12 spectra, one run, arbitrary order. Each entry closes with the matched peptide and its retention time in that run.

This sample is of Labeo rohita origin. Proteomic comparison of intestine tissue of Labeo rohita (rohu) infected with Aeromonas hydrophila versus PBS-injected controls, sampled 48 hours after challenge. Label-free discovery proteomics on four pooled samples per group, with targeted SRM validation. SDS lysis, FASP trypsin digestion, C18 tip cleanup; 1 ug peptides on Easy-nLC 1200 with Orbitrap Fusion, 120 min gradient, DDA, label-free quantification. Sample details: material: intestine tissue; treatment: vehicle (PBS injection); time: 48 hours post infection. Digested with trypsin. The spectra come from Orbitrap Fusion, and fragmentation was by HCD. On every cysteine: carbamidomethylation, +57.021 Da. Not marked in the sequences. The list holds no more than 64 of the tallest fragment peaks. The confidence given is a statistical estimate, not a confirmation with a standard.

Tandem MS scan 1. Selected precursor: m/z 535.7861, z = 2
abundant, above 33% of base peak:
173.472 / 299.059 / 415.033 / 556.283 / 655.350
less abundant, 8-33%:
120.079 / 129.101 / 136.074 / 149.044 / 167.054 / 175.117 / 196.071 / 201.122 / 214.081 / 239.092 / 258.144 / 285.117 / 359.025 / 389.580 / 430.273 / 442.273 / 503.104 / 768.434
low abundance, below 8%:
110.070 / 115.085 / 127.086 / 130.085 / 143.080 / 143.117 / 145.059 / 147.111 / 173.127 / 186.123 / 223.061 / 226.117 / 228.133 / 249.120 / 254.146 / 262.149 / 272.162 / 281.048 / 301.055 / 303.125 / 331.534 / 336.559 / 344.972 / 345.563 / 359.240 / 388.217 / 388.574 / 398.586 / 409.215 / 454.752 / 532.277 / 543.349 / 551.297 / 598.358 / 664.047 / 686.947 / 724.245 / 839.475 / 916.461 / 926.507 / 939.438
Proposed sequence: GSSALVFFSR 99%
Fragment assignments: 120.08 is imm(F); 145.06 is b2; 175.12 is y1; 214.08 is b3-H2O; 262.15 is y2; 285.12 is b4-H2O; 303.13 is b4; 409.22 is y3; 454.75 is y8-H2O++; 556.28 is y4; 655.35 is y5; 768.43 is y6; 839.48 is y7; 926.51 is y8
Recorded at 69.9 min

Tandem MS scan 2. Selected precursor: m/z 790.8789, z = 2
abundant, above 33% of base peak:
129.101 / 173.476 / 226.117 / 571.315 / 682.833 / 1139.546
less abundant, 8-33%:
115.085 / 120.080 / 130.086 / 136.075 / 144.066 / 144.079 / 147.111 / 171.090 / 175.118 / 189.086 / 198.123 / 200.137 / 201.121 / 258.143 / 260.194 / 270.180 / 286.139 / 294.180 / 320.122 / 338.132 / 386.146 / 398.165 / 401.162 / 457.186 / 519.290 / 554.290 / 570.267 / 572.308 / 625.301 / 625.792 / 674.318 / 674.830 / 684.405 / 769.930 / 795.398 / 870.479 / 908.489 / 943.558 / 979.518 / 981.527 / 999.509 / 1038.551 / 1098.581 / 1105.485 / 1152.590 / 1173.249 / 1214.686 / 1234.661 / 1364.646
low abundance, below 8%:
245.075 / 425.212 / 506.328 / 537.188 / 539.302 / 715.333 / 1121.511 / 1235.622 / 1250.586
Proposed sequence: DTPQCAICEFVLK 99%
Fragment assignments: 120.08 is imm(F); 129.10 is y1-H2O; 130.09 is y1-NH3; 147.11 is y1; 189.09 is a2; 260.19 is y2; 286.14 is a3; 386.15 is PQC internal; 457.19 is PQCA internal; 506.33 is y4; 570.27 is PQCAI internal; 625.30 is y10-H2O++; 625.79 is y10-NH3++; 674.32 is y11-NH3++; 682.83 is y11++; 795.40 is y6; 908.49 is y7; 979.52 is y8; 1139.55 is y9; 1250.59 is y10-NH3; 1364.65 is y11
Recorded at 82.9 min

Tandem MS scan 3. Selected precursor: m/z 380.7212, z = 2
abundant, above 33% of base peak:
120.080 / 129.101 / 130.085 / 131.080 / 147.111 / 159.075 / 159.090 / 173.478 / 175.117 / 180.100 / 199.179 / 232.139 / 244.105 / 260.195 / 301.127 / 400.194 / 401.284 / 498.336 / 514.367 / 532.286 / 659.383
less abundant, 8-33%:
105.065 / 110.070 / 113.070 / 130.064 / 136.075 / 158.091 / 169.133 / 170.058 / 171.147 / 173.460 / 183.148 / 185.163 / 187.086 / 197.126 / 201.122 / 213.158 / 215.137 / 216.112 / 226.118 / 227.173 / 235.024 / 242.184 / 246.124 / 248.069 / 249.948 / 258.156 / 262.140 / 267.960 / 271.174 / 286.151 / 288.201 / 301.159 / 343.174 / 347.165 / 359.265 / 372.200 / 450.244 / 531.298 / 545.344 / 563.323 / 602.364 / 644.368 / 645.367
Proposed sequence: TGGWVIK 99%
Fragment assignments: 129.10 is y1-H2O; 130.09 is y1-NH3; 131.08 is a2; 147.11 is y1; 159.08 is b2; 159.09 is imm(W); 242.18 is y2-H2O; 260.20 is y2; 301.13 is GGW internal; 343.17 is GWV internal; 359.27 is y3; 372.20 is parent-NH3++; 400.19 is GGWV internal; 545.34 is y4; 602.36 is y5; 659.38 is y6
Recorded at 44.9 min

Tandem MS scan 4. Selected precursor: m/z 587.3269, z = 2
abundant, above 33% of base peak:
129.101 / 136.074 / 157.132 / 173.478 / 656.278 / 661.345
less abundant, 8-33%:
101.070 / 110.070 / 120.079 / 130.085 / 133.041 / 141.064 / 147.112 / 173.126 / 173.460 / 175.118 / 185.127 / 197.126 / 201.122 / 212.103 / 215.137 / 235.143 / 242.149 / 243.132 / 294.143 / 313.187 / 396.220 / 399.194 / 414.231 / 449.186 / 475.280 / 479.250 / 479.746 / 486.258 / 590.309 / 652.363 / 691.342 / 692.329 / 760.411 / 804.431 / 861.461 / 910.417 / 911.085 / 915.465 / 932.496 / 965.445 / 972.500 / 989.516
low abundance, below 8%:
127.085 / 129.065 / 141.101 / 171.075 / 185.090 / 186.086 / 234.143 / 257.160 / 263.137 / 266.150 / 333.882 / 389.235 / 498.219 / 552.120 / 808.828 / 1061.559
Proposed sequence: AIQTVADSLQK 99%
Fragment assignments: 101.07 is imm(Q); 129.10 is y1-H2O; 130.09 is y1-NH3; 147.11 is y1; 157.13 is a2; 185.13 is b2; 257.16 is y2-H2O; 313.19 is b3; 396.22 is b4-H2O; 414.23 is b4; 475.28 is y4; 486.26 is y9-H2O++; 590.31 is y5; 661.35 is y6; 760.41 is y7; 861.46 is y8; 972.50 is y9-NH3; 989.52 is y9
Recorded at 45.3 min

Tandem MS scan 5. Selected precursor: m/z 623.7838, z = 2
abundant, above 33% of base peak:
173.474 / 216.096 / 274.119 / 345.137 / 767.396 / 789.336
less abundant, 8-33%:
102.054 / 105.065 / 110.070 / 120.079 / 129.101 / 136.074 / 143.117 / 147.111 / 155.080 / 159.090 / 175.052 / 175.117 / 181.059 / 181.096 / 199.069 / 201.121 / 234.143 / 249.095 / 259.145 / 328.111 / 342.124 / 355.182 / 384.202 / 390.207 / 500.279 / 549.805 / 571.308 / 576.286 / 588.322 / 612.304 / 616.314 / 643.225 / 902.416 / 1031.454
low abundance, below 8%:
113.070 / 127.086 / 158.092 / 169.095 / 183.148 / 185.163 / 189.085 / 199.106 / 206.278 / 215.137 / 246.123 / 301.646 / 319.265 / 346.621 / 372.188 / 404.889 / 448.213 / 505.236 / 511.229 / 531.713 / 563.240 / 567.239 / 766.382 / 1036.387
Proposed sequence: SQEIPEDWDK 99%
Fragment assignments: 102.05 is imm(E); 129.10 is y1-H2O; 147.11 is y1; 159.09 is imm(W); 199.07 is b2-NH3; 216.10 is b2; 328.11 is b3-NH3; 342.12 is PED internal; 345.14 is b3; 448.21 is y3; 563.24 is y4; 643.23 is PEDWD internal; 789.34 is y6; 902.42 is y7; 1031.45 is y8
Recorded at 51.6 min

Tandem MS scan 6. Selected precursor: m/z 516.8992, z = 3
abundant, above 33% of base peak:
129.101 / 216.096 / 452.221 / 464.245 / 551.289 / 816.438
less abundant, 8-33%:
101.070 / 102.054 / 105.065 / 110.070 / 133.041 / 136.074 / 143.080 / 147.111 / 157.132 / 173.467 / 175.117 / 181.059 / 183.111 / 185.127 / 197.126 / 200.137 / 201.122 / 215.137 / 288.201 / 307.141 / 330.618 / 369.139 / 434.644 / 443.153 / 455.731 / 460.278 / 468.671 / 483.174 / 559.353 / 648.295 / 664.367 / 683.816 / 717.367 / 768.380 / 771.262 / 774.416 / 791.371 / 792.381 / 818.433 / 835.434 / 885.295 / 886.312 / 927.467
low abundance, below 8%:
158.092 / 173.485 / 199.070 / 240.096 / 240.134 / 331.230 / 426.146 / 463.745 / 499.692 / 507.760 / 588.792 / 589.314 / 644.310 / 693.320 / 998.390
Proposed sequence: CQHGCQNLVGGYR 99%
Fragment assignments: 101.07 is imm(Q); 110.07 is imm(H); 133.04 is a1; 136.07 is imm(Y); 158.09 is y1-NH3; 175.12 is y1; 426.15 is b3; 434.64 is b7-NH3++; 443.15 is b7++; 452.22 is y4; 483.17 is b4; 499.69 is b8++; 551.29 is y5; 664.37 is y6; 771.26 is b6; 885.30 is b7; 998.39 is b8
Recorded at 30.8 min

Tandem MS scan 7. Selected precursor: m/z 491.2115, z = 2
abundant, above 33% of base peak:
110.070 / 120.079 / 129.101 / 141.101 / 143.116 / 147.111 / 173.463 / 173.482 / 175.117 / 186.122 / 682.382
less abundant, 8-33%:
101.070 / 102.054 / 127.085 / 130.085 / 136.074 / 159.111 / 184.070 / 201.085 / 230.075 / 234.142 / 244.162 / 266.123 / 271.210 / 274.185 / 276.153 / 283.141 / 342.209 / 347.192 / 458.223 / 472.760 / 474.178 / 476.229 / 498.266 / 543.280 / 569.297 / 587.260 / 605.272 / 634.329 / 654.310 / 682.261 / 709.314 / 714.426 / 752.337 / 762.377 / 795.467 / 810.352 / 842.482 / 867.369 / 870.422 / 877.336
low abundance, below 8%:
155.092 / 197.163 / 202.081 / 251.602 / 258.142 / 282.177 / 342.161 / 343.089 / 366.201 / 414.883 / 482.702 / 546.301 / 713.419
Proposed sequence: NDFEEAEK 99%
Fragment assignments: 102.05 is imm(E); 120.08 is imm(F); 129.10 is y1-H2O; 130.09 is y1-NH3; 147.11 is y1; 202.08 is a2; 230.08 is b2; 258.14 is y2-H2O; 276.15 is y2; 347.19 is y3; 458.22 is y4-H2O; 476.23 is y4; 587.26 is y5-H2O; 605.27 is y5; 752.34 is y6; 867.37 is y7
Recorded at 27.9 min

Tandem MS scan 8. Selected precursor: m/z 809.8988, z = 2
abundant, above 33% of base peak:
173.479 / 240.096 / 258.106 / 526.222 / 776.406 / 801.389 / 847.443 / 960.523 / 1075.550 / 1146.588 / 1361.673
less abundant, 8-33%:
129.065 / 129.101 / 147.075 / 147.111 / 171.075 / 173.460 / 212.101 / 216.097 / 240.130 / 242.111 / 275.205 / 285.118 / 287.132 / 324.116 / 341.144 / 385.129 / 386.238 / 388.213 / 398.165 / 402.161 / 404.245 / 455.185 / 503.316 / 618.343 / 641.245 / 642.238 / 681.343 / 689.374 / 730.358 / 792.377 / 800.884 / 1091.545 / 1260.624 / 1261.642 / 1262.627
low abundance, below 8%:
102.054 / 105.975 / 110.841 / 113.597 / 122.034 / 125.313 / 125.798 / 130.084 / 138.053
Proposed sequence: EQTNADLASADVEKK 99%
Fragment assignments: 102.05 is a1; 129.10 is y1-H2O; 130.08 is y1-NH3; 147.11 is y1; 216.10 is TN internal; 240.10 is b2-H2O; 258.11 is b2; 275.21 is y2; 287.13 is TNA internal; 341.14 is b3-H2O; 386.24 is y3-H2O; 404.25 is y3; 455.19 is b4-H2O; 503.32 is y4; 526.22 is b5-H2O; 618.34 is y5; 641.25 is b6-H2O; 681.34 is y13++; 689.37 is y6; 776.41 is y7; 800.88 is parent-H2O++; 801.39 is parent-H2O++ 13C; 847.44 is y8; 960.52 is y9; 1075.55 is y10; 1146.59 is y11; 1260.62 is y12; 1361.67 is y13
Recorded at 32.2 min

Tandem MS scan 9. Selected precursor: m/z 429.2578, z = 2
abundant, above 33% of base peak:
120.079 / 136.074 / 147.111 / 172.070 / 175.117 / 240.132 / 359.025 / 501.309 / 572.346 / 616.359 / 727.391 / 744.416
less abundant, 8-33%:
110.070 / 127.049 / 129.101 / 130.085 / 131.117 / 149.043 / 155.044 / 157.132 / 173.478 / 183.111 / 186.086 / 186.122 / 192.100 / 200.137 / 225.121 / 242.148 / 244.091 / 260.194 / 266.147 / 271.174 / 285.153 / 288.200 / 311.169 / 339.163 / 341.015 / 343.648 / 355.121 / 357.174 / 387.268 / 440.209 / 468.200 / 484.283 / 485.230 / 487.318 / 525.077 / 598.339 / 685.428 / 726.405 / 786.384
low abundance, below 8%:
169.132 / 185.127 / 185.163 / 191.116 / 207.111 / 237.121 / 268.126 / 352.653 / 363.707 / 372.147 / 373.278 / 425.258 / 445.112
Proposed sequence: LQENLLK 99%
Fragment assignments: 129.10 is y1-H2O; 130.09 is y1-NH3; 147.11 is y1; 225.12 is b2-NH3; 242.15 is b2; 260.19 is y2; 339.16 is ENL-H2O internal; 357.17 is ENL internal; 363.71 is y6-H2O++; 372.15 is QEN internal; 373.28 is y3; 468.20 is b4-NH3; 485.23 is b4; 487.32 is y4; 616.36 is y5; 726.41 is y6-H2O; 727.39 is y6-NH3; 744.42 is y6
Probable second peptide in the scan: GNLANVIR, 2+, precursor 428.75. Ions: 172.07 is b2; 175.12 is y1; 285.15 is b3; 288.20 is y2; 387.27 is y3; 501.31 is y4; 572.35 is y5; 685.43 is y6
Recorded at 41.7 min

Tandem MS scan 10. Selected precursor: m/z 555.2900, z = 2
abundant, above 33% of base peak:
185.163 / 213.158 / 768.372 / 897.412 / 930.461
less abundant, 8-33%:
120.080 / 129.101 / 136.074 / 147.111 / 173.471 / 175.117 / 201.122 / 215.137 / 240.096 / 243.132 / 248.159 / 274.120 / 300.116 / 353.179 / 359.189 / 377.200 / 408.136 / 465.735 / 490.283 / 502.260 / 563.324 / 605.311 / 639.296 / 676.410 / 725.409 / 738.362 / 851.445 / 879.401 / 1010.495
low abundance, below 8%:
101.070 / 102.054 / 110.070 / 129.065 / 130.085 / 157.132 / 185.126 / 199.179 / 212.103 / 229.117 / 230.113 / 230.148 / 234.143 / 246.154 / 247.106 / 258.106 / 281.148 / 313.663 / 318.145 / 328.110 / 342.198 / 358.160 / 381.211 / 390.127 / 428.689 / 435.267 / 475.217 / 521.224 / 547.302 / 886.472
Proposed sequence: VLEYDIETK 99%
Fragment assignments: 102.05 is imm(E); 129.10 is y1-H2O; 130.09 is y1-NH3; 136.07 is imm(Y); 147.11 is y1; 185.16 is a2; 201.12 is DI-CO internal; 213.16 is b2; 215.14 is LE-CO internal; 229.12 is DI internal; 230.15 is y2-H2O; 243.13 is LE internal; 248.16 is y2; 342.20 is b3; 358.16 is DIE internal; 359.19 is y3-H2O; 377.20 is y3; 390.13 is EYD-H2O internal; 408.14 is EYD internal; 490.28 is y4; 521.22 is LEYD internal; 605.31 is y5; 768.37 is y6; 879.40 is y7-H2O; 897.41 is y7; 1010.50 is y8
Recorded at 51.2 min

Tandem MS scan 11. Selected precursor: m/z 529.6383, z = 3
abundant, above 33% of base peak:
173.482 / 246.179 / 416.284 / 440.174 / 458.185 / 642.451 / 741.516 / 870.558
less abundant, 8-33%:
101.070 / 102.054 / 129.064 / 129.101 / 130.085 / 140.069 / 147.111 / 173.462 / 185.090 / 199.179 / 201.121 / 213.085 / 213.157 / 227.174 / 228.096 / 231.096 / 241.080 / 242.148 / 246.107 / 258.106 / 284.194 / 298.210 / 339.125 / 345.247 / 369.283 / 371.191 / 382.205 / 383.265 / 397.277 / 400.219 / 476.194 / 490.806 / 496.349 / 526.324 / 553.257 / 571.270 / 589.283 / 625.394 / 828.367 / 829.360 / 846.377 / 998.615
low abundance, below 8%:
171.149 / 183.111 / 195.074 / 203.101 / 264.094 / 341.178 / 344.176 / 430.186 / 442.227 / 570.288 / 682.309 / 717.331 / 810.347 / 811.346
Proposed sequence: ETSGTLQEVLLAVVK 99%
Fragment assignments: 101.07 is imm(Q); 102.05 is a1; 129.10 is y1-H2O; 130.09 is y1-NH3; 147.11 is y1; 199.18 is LL-CO internal; 203.10 is a2; 213.09 is b2-H2O; 213.16 is VL internal; 227.17 is LL internal; 228.10 is TSG-H2O internal; 231.10 is b2; 242.15 is LQ internal; 246.11 is TSG internal; 246.18 is y2; 258.11 is QE internal; 284.19 is LAV internal; 298.21 is LLA internal; 345.25 is y3; 371.19 is LQE internal; 397.28 is VLLA internal; 400.22 is GTLQ internal; 416.28 is y4; 458.19 is b5-H2O; 476.19 is b5; 490.81 is y9-H2O++; 571.27 is b6-H2O; 589.28 is b6; 642.45 is y6; 717.33 is b7; 741.52 is y7; 828.37 is b8-H2O; 846.38 is b8; 870.56 is y8; 998.62 is y9
Recorded at 95.7 min

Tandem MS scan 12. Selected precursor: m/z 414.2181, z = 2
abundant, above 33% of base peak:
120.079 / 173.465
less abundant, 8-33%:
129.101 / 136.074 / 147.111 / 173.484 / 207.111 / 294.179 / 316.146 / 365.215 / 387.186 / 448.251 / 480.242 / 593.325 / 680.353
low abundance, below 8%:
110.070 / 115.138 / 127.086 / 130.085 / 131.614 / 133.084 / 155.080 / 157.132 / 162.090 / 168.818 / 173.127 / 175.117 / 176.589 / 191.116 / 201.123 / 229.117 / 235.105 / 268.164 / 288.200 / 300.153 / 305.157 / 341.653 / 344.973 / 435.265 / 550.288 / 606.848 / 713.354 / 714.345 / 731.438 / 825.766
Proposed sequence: FSVEAFK 98%
Fragment assignments: 120.08 is imm(F); 129.10 is y1-H2O; 130.09 is y1-NH3; 147.11 is y1; 201.12 is VE-CO internal; 207.11 is a2; 229.12 is VE internal; 235.11 is b2; 294.18 is y2; 300.15 is VEA internal; 316.15 is SVE internal; 365.22 is y3; 387.19 is SVEA internal; 593.33 is y5; 680.35 is y6
Recorded at 64.6 min